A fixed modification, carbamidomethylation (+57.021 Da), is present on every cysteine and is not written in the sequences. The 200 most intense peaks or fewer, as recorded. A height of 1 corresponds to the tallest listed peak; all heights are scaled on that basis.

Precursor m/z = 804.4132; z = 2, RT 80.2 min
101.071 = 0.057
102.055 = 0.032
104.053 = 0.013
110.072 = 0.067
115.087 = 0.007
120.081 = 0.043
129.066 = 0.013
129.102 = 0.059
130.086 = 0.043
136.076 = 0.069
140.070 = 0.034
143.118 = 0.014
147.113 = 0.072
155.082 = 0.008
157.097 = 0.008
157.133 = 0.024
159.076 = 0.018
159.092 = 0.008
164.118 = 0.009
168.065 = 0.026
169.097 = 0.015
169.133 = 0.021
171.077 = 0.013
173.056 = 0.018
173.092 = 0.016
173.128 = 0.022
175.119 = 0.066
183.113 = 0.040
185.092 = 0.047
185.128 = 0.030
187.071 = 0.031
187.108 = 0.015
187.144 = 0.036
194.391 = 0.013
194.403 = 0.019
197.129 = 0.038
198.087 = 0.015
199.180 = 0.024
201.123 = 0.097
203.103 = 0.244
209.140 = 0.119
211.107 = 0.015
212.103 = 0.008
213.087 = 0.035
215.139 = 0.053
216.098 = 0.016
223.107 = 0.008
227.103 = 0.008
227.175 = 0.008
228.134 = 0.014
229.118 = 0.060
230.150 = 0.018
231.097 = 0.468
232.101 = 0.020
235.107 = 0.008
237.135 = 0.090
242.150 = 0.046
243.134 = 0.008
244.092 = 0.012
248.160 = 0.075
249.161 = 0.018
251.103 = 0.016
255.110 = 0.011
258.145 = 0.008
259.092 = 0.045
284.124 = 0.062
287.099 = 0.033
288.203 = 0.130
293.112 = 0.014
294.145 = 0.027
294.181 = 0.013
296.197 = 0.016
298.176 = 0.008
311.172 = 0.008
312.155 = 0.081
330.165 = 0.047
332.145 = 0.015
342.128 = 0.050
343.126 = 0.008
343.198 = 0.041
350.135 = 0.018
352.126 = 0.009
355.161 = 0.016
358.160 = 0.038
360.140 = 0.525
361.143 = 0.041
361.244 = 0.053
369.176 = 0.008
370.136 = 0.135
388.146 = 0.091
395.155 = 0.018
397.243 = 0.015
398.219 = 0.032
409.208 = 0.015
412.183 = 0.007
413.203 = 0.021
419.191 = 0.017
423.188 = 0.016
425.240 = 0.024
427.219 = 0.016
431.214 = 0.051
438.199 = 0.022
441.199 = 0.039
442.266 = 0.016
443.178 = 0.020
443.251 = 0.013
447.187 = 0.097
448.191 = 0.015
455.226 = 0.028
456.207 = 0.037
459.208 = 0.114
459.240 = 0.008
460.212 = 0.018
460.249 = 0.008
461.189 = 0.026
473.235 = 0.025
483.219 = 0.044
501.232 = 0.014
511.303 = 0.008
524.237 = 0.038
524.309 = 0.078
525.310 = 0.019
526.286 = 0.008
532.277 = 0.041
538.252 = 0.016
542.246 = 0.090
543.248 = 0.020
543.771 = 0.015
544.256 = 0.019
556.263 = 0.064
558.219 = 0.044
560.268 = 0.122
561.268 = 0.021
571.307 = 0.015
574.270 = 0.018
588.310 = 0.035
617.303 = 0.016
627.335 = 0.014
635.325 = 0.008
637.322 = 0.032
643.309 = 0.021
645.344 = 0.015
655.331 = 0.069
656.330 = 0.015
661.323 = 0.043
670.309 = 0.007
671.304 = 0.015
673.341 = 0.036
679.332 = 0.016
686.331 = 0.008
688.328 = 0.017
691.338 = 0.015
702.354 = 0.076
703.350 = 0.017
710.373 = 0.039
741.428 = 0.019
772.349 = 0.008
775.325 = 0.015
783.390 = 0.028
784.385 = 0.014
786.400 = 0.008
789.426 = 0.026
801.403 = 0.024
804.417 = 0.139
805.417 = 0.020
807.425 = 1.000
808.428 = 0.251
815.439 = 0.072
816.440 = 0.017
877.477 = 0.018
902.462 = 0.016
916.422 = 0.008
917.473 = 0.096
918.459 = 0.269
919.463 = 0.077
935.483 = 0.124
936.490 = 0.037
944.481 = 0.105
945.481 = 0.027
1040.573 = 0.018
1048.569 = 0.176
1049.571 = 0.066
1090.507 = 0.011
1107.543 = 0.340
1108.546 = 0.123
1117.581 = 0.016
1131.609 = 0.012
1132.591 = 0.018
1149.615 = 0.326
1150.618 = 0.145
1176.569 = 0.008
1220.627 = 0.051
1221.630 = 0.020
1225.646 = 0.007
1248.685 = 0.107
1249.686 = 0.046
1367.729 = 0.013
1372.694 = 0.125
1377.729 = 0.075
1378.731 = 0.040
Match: TQ[Deamidated]EVTLQPGEYITK, 0.99
Mods: deamidation on Q2
Formula: C71H114N16O26
Matched intensity: 66%
Cleavages seen: 11 of 13
Source protein: Pancreatic adenocarcinoma up-regulated factor (ZG16B, Q96DA0)
Position in protein: 72-85
Species: Homo sapiens
Observed mass: 1606.812 Da
Fragment assignments: 101.07 Q immonium, 102.06 E immonium, 129.10 y1-H2O, 130.09 y1-NH3, 136.08 Y immonium, 147.11 y1, 155.08 PG internal, 159.08 GE-CO internal, 173.13 VT-CO internal, 183.11 VT-H2O internal, 187.07 GE internal, 187.14 TL-CO internal, 197.13 TL-H2O internal, 201.12 VT internal, 203.10 a2, 211.11 EV-H2O internal, 213.09 b2-H2O, 215.14 TL internal, 229.12 EV internal, 230.15 y2-H2O, 231.10 b2, 232.10 b2 iso1, 242.15 LQ internal, 248.16 y2, 249.16 y2 iso1, 259.09 Q[Deamidated]E internal, 284.12 PGE internal, 293.11 EY internal, 312.16 EVT-H2O internal, 330.17 EVT internal, 332.15 a3, 342.13 b3-H2O, 343.20 TLQ internal, 350.14 GEY internal, 358.16 Q[Deamidated]EV internal, 360.14 b3, 361.14 b3 iso1, 361.24 y3, 412.18 QPGE internal, 431.21 a4, 441.20 b4-H2O, 442.27 VTLQ internal, 443.25 EVTL internal, 447.19 PGEY internal, 448.19 PGEY internal iso1, 459.21 b4, 459.24 y8-H2O^2+, 460.21 b4 iso1, 524.31 y4, 525.31 y4 iso1, 542.25 b5-H2O, 543.25 b5-H2O iso1, 560.27 PGEYI internal, 561.27 PGEYI internal iso1, 645.34 a6, 655.33 b6-H2O, 656.33 b6-H2O iso1, 661.32 PGEYIT internal, 673.34 b6, 710.37 y6, 783.39 b7-H2O, 801.40 b7, 804.42 precursor^2+, 807.43 y7, 808.43 y7 iso1, 917.47 y8-H2O, 918.46 y8-NH3, 919.46 y8-NH3 iso1, 935.48 y8, 936.49 y8 iso1, 1048.57 y9, 1049.57 y9 iso1, 1131.61 y10-H2O, 1132.59 y10-NH3, 1149.62 y10, 1150.62 y10 iso1, 1248.69 y11, 1249.69 y11 iso1, 1377.73 y12, 1378.73 y12 iso1

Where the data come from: The sample was sourced from Homo sapiens. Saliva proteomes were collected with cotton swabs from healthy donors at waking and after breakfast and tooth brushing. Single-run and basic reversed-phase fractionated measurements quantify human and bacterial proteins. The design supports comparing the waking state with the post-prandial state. Sample details: material: saliva; clinical group: healthy; fraction: 2. The technique used to fragment the peptides was HCD.